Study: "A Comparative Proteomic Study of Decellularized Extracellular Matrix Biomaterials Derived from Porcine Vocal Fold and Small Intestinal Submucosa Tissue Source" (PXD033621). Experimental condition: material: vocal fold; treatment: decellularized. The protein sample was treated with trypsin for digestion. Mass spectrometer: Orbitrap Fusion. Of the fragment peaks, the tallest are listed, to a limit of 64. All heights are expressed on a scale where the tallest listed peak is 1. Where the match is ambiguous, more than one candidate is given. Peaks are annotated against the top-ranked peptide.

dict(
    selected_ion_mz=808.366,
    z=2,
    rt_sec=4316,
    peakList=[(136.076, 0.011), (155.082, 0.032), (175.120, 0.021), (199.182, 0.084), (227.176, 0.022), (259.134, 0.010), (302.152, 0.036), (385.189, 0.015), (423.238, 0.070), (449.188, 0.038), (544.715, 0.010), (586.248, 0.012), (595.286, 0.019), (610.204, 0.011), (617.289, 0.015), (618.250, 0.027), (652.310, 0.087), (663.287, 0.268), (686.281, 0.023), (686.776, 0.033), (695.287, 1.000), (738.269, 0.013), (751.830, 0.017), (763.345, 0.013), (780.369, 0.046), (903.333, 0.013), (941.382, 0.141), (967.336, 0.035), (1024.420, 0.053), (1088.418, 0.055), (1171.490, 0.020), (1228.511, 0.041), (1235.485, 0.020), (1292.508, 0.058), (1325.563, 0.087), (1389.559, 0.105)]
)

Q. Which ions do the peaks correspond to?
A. 155.082 (int. PG) | 175.120 (y1) | 199.182 (a2) | 227.176 (b2) | 302.152 (int. PGF) | 423.238 (y3) | 449.188 (int. PGFM(+15.99)) | 544.715 (y9(2+)) | 586.248 (y10-CH4SO(2+)) | 595.286 (y5) | 610.204 (int. PGFM(+15.99)C(+58.01)) | 618.250 (y10(2+)) | 652.310 (y6) | 663.287 (y12-CH4SO(2+)) | 686.281 (y12-H2O(2+)) | 686.776 (y12-NH3(2+)) | 695.287 (y12(2+)) | 751.830 (y13(2+)) | 763.345 (y7-NH3) | 780.369 (y7) | 941.382 (y8) | 1024.420 (y9-CH4SO) | 1088.418 (y9) | 1171.490 (y10-CH4SO) | 1228.511 (y11-CH4SO) | 1235.485 (y10) | 1292.508 (y11) | 1325.563 (y12-CH4SO) | 1389.559 (y12)

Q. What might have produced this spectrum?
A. IIPGFM(+15.99)C(+58.01)QGGDFTR
Confidence: 0.99

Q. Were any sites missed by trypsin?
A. Missed cleavages: none.

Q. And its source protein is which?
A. Peptidyl-prolyl cis-trans isomerase A (PPIA, P62936), residues 56 to 69; it is shared, with other genes numbering 12.